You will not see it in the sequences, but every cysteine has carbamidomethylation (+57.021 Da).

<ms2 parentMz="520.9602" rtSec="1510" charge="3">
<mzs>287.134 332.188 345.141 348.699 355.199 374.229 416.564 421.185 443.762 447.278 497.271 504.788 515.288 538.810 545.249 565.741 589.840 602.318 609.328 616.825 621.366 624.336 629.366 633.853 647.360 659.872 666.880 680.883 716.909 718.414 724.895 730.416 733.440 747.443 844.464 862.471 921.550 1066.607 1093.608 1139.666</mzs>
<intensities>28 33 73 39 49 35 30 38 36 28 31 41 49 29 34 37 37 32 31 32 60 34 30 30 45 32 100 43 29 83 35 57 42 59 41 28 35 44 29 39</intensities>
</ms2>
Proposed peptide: not identified
Precursor neutral mass: 1559.859 Da

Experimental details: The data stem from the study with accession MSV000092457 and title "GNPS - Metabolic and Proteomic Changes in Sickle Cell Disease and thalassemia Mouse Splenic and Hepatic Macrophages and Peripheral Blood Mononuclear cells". Sample species: Mus musculus. Enzyme used for proteolysis: trypsin. Source instrument: timsTOF Pro 2.